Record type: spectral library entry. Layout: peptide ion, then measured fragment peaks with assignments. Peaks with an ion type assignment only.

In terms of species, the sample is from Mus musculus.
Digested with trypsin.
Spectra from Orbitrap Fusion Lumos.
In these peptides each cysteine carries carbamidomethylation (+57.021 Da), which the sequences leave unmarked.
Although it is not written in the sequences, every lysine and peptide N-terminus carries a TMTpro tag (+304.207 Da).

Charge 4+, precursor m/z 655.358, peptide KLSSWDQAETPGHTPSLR
101.072 16 Q immonium
102.056 11 E immonium
110.072 57 H immonium
159.092 20 W immonium
175.120 27 y(1)
185.092 6 internal-PS
201.088 8 internal-AE
239.116 6 internal-HT
244.095 9 internal-DQ
305.216 9 tag ion
346.699 18 y(6)-H2O++
355.702 11 y(6)++
369.264 14 b(1)++
384.211 7 y(7)++
393.192 8 internal-TPGH
423.735 12 y(8)-H2O++
425.807 15 b(2)++
432.741 18 y(8)++
455.263 14 y(4)-NH3
460.315 6 b(3)-H2O++
469.320 24 b(3)++
472.289 57 y(4)
503.833 13 b(4)-H2O++
512.838 56 b(4)++
573.340 34 y(5)
605.878 24 b(5)++
663.392 100 b(6)++
710.401 13 y(6)
727.422 56 b(7)++
762.941 22 b(8)++
767.421 28 y(7)
827.466 14 b(9)++
846.465 10 y(8)-H2O
864.471 84 y(8)
1094.562 10 y(10)
Estimated confidence: 90%